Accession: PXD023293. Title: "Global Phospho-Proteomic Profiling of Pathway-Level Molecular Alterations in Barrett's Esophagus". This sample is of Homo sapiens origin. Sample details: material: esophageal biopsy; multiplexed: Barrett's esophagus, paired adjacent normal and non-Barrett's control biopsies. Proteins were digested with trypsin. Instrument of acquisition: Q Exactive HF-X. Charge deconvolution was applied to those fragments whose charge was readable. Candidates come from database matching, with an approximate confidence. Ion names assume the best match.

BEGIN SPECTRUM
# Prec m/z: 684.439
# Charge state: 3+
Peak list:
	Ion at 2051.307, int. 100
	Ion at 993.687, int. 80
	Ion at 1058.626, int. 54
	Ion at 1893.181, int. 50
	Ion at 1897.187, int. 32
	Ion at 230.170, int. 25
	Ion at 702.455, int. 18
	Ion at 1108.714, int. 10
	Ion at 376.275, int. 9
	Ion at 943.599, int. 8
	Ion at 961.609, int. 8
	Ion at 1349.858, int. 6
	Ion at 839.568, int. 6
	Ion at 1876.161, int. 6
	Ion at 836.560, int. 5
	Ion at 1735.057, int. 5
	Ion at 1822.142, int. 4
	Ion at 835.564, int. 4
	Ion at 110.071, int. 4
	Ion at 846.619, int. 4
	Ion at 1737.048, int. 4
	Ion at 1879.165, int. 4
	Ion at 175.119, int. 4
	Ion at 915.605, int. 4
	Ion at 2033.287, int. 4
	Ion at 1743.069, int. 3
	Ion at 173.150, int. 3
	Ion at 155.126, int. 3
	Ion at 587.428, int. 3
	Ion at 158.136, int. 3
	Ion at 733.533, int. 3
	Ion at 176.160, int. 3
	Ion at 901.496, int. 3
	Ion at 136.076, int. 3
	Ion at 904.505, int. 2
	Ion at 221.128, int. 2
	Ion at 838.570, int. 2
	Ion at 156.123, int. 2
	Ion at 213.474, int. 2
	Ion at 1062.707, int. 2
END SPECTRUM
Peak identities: y1 +K(tmt) at 376.275; y2 +K(tmt) at 733.533; y3 +L at 846.619; y4 +F at 993.687; b7 at 1058.626; parent at 2051.307; tag ion at 230.170
Putative IDs:
1. (tmt)-IDPFVRTFLK(tmt)K(tmt), weak
2. (tmt)-K(tmt)AC(cam)GITDLK(tmt)K(tmt) selected as M+1, very weak
Another sequence also explains some of the peaks.
Observed mass: 2050.295 Da